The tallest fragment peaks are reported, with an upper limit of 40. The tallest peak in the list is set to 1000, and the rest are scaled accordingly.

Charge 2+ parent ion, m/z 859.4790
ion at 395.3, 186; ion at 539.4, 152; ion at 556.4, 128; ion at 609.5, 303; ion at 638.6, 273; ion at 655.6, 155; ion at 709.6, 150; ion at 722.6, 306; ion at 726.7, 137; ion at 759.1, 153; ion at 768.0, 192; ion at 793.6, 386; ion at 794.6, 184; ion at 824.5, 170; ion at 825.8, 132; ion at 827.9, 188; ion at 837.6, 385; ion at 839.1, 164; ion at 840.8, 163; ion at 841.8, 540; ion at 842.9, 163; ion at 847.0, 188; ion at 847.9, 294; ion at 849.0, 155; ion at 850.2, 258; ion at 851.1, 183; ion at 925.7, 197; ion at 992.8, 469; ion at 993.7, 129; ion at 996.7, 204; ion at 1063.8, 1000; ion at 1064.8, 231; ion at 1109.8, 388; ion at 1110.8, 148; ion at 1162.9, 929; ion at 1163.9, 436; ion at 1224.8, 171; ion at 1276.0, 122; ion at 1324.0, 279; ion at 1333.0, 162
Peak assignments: 395.3 (y3), 539.4 (b6-NH3), 556.4 (b6), 609.5 (y5), 638.6 (b7-NH3), 655.6 (b7), 709.6 (b8-NH3), 722.6 (y6), 726.7 (b8), 793.6 (y7), 794.6 (y7 13C), 925.7 (b10), 992.8 (y9), 993.7 (y9 13C), 996.7 (b11), 1063.8 (y10), 1064.8 (y10 13C), 1109.8 (b12), 1110.8 (b12 13C), 1162.9 (y11), 1163.9 (y11 13C), 1224.8 (b13), 1276.0 (y12), 1324.0 (b14), 1333.0 (y13)
Putative IDs:
1. ALNSGIVAQAALDVFTK	99%
Formula: C77H128N20O24 | Precursor error: +1.4 ppm | Cleavages seen: 10 of 16 | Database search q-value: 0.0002 | Precursor neutral mass: 1716.943 Da | Order taken from the database: A1-S4, Q9-A10, F15-K17

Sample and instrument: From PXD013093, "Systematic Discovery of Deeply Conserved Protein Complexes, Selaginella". The sample originates from Selaginella moellendorffii. The sample was digested using trypsin. Mass spectrometer used: Orbitrap Fusion Lumos. MS2 resolution: low (0.5 m/z tolerance).